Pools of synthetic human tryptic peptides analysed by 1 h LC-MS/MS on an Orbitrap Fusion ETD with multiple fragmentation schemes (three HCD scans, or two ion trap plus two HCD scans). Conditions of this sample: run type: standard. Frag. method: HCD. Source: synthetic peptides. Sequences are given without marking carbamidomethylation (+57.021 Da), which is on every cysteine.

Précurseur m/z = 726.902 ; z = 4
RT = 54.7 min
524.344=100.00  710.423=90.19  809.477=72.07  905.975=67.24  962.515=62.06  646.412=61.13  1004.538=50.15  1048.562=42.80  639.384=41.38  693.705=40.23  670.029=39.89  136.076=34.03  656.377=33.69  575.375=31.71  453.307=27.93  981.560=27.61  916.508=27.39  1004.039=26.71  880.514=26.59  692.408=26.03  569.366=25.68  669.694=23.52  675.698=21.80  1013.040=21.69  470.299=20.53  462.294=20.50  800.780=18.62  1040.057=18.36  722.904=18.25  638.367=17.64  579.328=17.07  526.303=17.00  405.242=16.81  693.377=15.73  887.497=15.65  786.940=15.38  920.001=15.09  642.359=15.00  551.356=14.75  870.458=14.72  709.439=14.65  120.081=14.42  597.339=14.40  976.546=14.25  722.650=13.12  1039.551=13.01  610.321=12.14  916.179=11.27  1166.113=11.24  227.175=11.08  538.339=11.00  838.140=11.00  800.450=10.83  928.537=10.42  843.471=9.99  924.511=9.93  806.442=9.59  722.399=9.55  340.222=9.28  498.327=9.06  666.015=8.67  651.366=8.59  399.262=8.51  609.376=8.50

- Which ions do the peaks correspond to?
  462.294 is y(4) | 575.375 is y(5) +L | 646.412 is y(6) +A | 809.477 is y(7) +Y | 405.242 is y(7) 2+ | 880.514 is y(8) +A | 981.560 is y(9) +T | 722.904 is y(14) 2+ | 786.940 is y(16) 2+ +GA | 928.537 is y(19) 2+ +GLL | 800.450 is y(25) 3+ | 838.140 is y(26) 3+ +L | 916.179 is y(28) 3+ +SF | 610.321 is b(13) 2+ | 870.458 is b(19) 2+ | 905.975 is b(20) 2+ +A | 962.515 is b(21) 2+ +I | 1013.040 is b(22) 2+ +T | 675.698 is b(22) 3+ | 1048.562 is b(23) 2+ +A | 1004.039 is b(22)-H2O 2+ | 1004.538 is b(22)-NH3 2+ | 1039.551 is b(23)-H2O 2+ | 1040.057 is b(23)-NH3 2+ | 722.399 is precursor-H2O 4+ | 722.650 is precursor-NH3 4+ | 227.175 is internal-LL | 399.262 is internal-ALTL | 120.081 is imm(F) | 136.076 is imm(Y) | 800.780 is y(25) 3+ isotope | 916.508 is y(28) 3+ isotope

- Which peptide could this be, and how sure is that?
  ASSFLGEKASAGLLGAHAAAITAYALTLTK 99%

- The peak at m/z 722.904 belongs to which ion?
  m/z: 722.904 | Ion: y(14) 2+ | Description: the last 14 residues (HAAAITAYALTLTK), charge 2+

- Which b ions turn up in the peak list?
  b13, b19, b20, b21, b22 and b23.